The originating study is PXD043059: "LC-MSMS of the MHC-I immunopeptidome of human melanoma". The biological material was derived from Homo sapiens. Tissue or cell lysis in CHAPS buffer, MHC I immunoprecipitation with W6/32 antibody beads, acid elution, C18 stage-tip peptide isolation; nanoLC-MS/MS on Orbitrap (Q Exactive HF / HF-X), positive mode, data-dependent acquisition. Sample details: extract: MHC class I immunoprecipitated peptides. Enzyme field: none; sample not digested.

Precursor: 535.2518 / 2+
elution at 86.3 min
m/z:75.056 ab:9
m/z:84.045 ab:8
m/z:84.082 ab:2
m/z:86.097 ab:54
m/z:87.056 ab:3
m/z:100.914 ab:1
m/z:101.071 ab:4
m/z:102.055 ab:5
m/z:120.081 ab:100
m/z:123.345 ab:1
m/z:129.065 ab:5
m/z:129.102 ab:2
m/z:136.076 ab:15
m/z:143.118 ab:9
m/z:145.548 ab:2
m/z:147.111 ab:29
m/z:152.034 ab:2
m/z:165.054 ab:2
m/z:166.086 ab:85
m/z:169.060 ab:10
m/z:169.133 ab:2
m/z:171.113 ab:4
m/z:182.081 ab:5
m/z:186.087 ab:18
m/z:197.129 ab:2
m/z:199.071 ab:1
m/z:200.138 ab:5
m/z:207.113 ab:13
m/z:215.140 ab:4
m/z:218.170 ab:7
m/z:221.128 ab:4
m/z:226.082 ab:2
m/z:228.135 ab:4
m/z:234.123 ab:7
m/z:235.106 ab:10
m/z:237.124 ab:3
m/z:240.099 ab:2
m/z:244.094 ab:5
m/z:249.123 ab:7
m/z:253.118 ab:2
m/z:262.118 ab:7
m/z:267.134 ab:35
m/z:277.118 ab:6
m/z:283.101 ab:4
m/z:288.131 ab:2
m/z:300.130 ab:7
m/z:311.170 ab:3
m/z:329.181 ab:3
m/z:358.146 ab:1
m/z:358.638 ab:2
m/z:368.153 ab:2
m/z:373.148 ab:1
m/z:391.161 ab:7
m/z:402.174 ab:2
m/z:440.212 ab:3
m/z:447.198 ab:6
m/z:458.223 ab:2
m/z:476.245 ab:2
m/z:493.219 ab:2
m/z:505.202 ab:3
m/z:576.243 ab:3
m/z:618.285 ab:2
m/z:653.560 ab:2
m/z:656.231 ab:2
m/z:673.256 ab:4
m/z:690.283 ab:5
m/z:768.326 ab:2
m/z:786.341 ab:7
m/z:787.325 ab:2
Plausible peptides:
1. GQNFENITF [high]
Modified residues: none; Formula: C48H68N12O16; Calculated monoisotopic mass: 1068.4876 Da; Precursor error: +1.3 ppm; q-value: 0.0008; Organism: Homo sapiens; Neutral mass: 1068.489 Da; Residues the ladder does not order: G1-Q2
Peak identities:
166.086  y1
267.134  y2
186.087  b2
300.130  b3
447.198  b4
576.243  b5
690.283  b6
249.123  y2-H2O
476.245  y4-H2O
169.060  b2-NH3
283.101  b3-NH3
673.256  b6-NH3
786.341  b7-NH3
197.129  internal IT-H2O
200.138  internal NI-CO
215.140  internal IT
226.082  internal EN-H2O
228.135  internal NI
234.123  internal NF-CO
244.094  internal EN
262.118  internal NF
277.118  internal FE
311.170  internal NIT-H2O
329.181  internal NIT
373.148  internal NFE-H2O
391.161  internal NFE
458.223  internal ENIT
505.202  internal NFEN
84.045  imm. E-H2O
86.097  imm. L/I
87.056  imm. N
101.071  imm. Q
102.055  imm. E
120.081  imm. F